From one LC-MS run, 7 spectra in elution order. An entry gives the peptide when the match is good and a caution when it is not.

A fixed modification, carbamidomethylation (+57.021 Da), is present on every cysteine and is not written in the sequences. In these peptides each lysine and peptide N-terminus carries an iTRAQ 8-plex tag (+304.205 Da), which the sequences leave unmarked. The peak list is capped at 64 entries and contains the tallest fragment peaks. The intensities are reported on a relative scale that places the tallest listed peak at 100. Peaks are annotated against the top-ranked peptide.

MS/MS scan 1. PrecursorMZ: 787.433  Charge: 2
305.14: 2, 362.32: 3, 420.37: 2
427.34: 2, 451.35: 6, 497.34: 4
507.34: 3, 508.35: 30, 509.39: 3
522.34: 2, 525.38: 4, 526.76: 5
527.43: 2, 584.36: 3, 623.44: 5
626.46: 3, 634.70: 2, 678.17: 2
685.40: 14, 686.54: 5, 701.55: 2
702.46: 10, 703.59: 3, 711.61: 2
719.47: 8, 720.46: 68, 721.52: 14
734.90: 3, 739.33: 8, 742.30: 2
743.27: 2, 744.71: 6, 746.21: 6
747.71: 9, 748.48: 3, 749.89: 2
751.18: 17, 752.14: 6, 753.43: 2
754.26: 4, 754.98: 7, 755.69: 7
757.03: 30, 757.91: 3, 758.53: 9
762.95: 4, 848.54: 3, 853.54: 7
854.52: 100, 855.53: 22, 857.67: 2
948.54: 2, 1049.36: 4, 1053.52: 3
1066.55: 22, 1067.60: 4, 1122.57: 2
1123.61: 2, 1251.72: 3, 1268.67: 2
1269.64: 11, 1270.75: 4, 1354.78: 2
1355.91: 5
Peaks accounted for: {"b5": 854.52, "y4": 720.46, "y2": 508.35, "b5 isotope": 855.53, "b7": 1066.55, "y4 isotope": 721.52, "y4-H2O": 702.46, "b4": 739.33, "y1": 451.35, "y3": 623.44, "a2": 497.34, "b7 isotope": 1067.60, "b1": 362.32, "y4-H2O isotope": 703.59, "b3": 626.46, "b2-H2O": 507.34, "y2 isotope": 509.39, "y6": 948.54, "b8": 1123.61}
Best candidate: GYTLDPN[Deamidated]GK (very strong)
Mods: deamidation on N7; Chemical formula: C56[13C]14H112N16[15N]2O22; Share of listed intensity explained: 58%

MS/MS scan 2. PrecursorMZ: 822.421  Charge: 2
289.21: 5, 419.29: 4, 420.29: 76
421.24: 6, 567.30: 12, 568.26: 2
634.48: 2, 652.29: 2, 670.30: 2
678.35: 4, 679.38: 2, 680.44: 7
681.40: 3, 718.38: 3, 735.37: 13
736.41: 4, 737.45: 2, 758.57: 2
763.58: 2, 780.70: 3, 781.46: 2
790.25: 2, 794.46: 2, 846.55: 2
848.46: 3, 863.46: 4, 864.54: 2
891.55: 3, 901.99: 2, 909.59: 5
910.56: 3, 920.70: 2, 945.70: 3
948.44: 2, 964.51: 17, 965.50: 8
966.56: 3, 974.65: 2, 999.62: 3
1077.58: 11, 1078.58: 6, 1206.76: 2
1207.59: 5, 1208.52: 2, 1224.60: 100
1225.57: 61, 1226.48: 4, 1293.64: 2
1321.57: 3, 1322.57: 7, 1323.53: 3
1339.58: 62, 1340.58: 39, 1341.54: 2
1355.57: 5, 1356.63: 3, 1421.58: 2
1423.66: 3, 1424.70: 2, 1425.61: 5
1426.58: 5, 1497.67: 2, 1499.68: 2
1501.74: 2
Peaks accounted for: {"y10": 1224.60, "b1": 420.29, "y10 isotope": 1225.57, "y8": 964.51, "y6": 735.37, "b2": 567.30, "y9": 1077.58, "y8 isotope": 965.50, "b3": 680.44, "y9 isotope": 1078.58, "b1 isotope": 421.24, "b5": 909.59, "y2": 289.21, "y10-NH3": 1207.59, "y5": 678.35, "y7": 863.46, "y6 isotope": 736.41, "y6-NH3": 718.38, "b6": 966.56, "b5 isotope": 910.56, "b3 isotope": 681.40, "b5-H2O": 891.55, "b4": 781.46, "y10-NH3 isotope": 1208.52, "b2 isotope": 568.26, "y5 isotope": 679.38, "y7 isotope": 864.54}
Best candidate: N[Deamidated]FITQGPYENR (very strong)
Mods: deamidation on N1; Chemical formula: C66[13C]7H110N19[15N]O23; Share of listed intensity explained: 65%; From protein: V-type proton ATPase subunit B, brain isoform (Atp6v1b2, P62815)

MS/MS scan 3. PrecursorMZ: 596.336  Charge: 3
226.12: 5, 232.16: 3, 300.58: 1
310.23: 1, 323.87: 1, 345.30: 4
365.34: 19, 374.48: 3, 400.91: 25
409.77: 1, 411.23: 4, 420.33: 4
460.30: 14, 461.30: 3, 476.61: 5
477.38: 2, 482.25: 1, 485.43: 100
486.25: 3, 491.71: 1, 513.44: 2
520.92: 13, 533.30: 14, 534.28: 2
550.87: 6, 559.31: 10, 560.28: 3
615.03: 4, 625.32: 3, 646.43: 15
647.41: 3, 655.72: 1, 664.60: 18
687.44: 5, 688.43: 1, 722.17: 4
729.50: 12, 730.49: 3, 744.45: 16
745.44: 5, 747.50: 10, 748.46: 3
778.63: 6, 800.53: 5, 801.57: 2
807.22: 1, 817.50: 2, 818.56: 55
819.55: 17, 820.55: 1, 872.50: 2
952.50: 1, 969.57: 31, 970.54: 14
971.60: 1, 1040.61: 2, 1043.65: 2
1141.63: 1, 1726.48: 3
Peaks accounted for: {"y9²⁺": 485.43, "b5": 818.56, "y9": 969.57, "b5-H2O²⁺": 400.91, "b10²⁺": 664.60, "b5 isotope": 819.55, "y7": 744.45, "b3": 646.43, "y9 isotope": 970.54, "y4": 460.30, "b2": 533.30, "y10²⁺": 520.92, "b4-H2O": 729.50, "b4": 747.50, "y5": 559.31, "b8²⁺": 550.87, "b12²⁺": 778.63, "y6": 687.44, "y7 isotope": 745.44, "b5-H2O": 800.53, "b11²⁺": 722.17, "y3": 345.30, "b1": 420.33, "b9²⁺": 615.03, "b3 isotope": 647.41, "b4 isotope": 748.46, "b4-H2O isotope": 730.49, "y4 isotope": 461.30, "y2": 232.16, "y5 isotope": 560.28, "b2 isotope": 534.28, "y8": 872.50, "b5-H2O isotope": 801.57, "b7": 1043.65, "y10": 1040.61, "y6 isotope": 688.43, "y11": 1141.63}
Best candidate: DLITAPQGQVDLGR (very strong)
Mods: only the fixed ones; Chemical formula: C70[13C]7H131N22[15N]O25; Share of listed intensity explained: 87%

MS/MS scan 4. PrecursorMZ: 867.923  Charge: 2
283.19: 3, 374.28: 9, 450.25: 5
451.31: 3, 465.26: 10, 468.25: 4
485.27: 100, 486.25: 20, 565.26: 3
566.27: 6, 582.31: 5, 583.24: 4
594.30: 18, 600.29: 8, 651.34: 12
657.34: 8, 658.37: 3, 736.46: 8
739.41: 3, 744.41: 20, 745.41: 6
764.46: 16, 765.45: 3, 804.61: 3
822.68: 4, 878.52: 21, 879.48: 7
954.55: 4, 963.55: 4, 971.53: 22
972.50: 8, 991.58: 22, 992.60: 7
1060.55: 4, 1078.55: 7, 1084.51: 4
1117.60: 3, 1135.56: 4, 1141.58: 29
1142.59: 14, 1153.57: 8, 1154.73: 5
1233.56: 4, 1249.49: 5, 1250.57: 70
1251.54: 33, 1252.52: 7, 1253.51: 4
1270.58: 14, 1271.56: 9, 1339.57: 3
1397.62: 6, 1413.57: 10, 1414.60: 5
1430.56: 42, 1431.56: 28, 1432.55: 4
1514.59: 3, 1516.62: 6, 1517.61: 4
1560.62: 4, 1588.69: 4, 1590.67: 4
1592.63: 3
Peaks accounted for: {"y3": 485.27, "b9": 1250.57, "b9 isotope": 1251.54, "y10": 1141.58, "b6": 991.58, "y8": 971.53, "b5": 878.52, "y3 isotope": 486.25, "y6": 744.41, "b2": 594.30, "b4": 764.46, "y10 isotope": 1142.59, "y11": 1270.58, "b3": 651.34, "b1": 465.26, "y11 isotope": 1271.56, "a4": 736.46, "y4": 600.29, "y5": 657.34, "y8 isotope": 972.50, "b7": 1078.55, "b5 isotope": 879.48, "b6 isotope": 992.60, "y6 isotope": 745.41, "b10": 1397.62, "a2": 566.27, "y4-H2O": 582.31, "b7-H2O": 1060.55, "b8": 1135.56, "y8-NH3": 954.55, "y3-NH3": 468.25, "y9": 1084.51, "b9-NH3": 1233.56, "b11": 1560.62, "a6": 963.55, "b4 isotope": 765.45, "y5 isotope": 658.37, "b8-H2O": 1117.60}
Best candidate: CEGINISGN[Deamidated]FYR (very strong)
Mods: deamidation on N9; Chemical formula: C68[13C]7H115N20[15N]O24S; Share of listed intensity explained: 75%

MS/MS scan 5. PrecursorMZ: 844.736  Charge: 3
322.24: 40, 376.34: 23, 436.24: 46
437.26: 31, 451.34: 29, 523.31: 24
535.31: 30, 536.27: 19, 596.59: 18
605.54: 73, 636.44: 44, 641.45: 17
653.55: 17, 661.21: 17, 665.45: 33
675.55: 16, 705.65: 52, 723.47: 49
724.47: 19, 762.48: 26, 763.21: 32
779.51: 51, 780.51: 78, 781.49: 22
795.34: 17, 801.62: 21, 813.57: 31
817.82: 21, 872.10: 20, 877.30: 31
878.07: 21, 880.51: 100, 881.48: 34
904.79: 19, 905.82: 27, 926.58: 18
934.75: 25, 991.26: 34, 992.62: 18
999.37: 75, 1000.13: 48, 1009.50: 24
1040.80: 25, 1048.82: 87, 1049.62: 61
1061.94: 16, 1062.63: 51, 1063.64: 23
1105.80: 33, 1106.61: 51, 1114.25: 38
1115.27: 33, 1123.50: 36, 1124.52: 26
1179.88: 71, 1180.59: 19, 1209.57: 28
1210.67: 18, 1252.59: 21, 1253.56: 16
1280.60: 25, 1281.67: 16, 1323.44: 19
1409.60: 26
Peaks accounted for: {"y7": 880.51, "b17²⁺": 1048.82, "b5": 780.51, "b16²⁺": 999.37, "b19²⁺": 1179.88, "b11²⁺": 705.65, "y6": 779.51, "b8": 1062.63, "b4": 723.47, "b3": 636.44, "y2": 322.24, "y9": 1123.50, "y7 isotope": 881.48, "y5": 665.45, "y3": 437.26, "y15²⁺ or b14²⁺": 877.30, "b9": 1209.57, "y16²⁺": 905.82, "y9 isotope": 1124.52, "b12²⁺ or b5-H2O": 762.48, "b15²⁺": 934.75, "b10": 1280.60, "b2": 523.31, "y8": 1009.50, "b1": 376.34, "b8 isotope": 1063.64, "b5 isotope": 781.49, "y10": 1252.59, "b4 isotope": 724.47, "b9 isotope": 1210.67, "y11-H2O²⁺": 653.55, "b10 isotope": 1281.67, "y10 isotope": 1253.56}
Best candidate: AM[Oxidation]LSGPGQFAENETNEVN[Deamidated]FR (moderate) / AM[Oxidation]LSGPGQFAENETN[Deamidated]EVNFR (very weak)

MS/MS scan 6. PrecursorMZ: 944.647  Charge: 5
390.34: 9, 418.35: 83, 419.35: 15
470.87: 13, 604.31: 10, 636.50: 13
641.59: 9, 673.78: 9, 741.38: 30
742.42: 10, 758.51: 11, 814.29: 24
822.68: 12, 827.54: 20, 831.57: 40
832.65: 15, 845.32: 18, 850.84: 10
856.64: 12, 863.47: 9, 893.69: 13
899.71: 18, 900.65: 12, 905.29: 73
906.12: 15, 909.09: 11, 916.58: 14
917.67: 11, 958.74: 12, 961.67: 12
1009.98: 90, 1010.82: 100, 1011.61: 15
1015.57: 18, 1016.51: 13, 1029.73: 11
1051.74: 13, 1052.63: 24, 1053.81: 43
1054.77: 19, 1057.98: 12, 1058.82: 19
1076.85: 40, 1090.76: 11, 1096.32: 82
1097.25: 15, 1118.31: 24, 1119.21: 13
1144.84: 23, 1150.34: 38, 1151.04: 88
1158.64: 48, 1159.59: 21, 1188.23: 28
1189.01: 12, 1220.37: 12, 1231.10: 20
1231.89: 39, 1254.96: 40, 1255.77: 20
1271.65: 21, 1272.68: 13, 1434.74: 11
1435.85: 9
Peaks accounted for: {"y17²⁺": 1009.98, "b1": 418.35, "y15²⁺": 905.29, "b8": 1158.64, "y18²⁺": 1053.81, "y31³⁺": 1254.96, "y28³⁺": 1150.34, "b4-NH3": 741.38, "y29³⁺": 1188.23, "y19²⁺": 1118.31, "b9": 1271.65, "b8 isotope": 1159.59, "y30³⁺": 1231.10, "y6 or b5-H2O": 827.54, "y23³⁺": 899.71, "b5": 845.32, "b1 isotope": 419.35, "b9 isotope": 1272.68, "b6": 958.74, "y21²⁺": 1220.37, "y16²⁺": 961.67, "y14²⁺ or y22³⁺": 856.64, "y26³⁺": 1057.98, "b7": 1029.73, "b4": 758.51, "b10": 1434.74, "b4-NH3 isotope": 742.42, "a1": 390.34, "y10²⁺": 641.59, "b10 isotope": 1435.85}
Best candidate: IPQDSIAEIYNQW[Dioxidation]EEQGM[Oxidation]ESPLPAEDDNAIREHLCIR (moderate)

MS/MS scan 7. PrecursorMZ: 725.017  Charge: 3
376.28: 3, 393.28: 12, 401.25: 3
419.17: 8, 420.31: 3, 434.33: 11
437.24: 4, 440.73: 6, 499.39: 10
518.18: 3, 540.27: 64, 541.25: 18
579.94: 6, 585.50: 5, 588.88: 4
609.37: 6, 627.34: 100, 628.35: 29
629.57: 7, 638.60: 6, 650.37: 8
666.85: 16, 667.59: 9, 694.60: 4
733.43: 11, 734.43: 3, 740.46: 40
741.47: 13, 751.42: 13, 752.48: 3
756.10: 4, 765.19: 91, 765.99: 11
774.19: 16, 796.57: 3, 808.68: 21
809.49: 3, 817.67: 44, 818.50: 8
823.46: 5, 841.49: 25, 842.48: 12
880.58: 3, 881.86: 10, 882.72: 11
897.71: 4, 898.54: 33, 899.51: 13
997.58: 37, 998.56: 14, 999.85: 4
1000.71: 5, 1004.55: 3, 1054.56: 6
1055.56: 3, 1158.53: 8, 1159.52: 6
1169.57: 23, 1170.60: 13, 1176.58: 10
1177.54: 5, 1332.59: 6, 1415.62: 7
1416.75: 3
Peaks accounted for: {"y4": 627.34, "b11-H2O²⁺": 765.19, "y3": 540.27, "b12²⁺": 817.67, "y5": 740.46, "b6": 997.58, "b5": 898.54, "y4 isotope": 628.35, "y6": 841.49, "b8": 1169.57, "b12-H2O²⁺": 808.68, "y3 isotope": 541.25, "b11²⁺": 774.19, "b9²⁺": 666.85, "b6 isotope": 998.56, "b4": 751.42, "y5 isotope": 741.47, "b8 isotope": 1170.60, "b5 isotope": 899.51, "y2": 393.28, "y6 isotope": 842.48, "b1": 434.33, "b4-H2O": 733.43, "y9": 1176.58, "b6²⁺": 499.39, "b3": 650.37, "y9-H2O²⁺": 579.94, "y4-H2O": 609.37, "b7": 1054.56, "y10²⁺": 638.60, "b9": 1332.59, "b8²⁺": 585.50, "y9 isotope": 1177.54, "y6-H2O": 823.46, "y9²⁺": 588.88, "b5-H2O": 880.58, "y7": 1004.55, "b4 isotope": 752.48, "b7 isotope": 1055.56, "b4-H2O isotope": 734.43}
Best candidate: ESETFVGDYTLSFW[Dioxidation]R (strong)
Mods: dioxidation on W14; Chemical formula: C92[13C]7H141N22[15N]O32; Share of listed intensity explained: 85%; From protein: 1-phosphatidylinositol 4,5-bisphosphate phosphodiesterase gamma-1 (Plcg1, P10686)

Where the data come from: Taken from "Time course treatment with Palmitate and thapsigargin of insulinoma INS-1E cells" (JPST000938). This one is from Rattus rattus. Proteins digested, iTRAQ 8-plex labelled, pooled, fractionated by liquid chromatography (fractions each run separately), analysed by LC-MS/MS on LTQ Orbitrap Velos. Recorded for this sample: material: INS-1E insulinoma cells; strain: INS-1E. The proteins had been digested by trypsin. Spectra from LTQ Orbitrap Velos, fragmentation method CID. Fragment masses are of low resolution, good to about 0.5 m/z.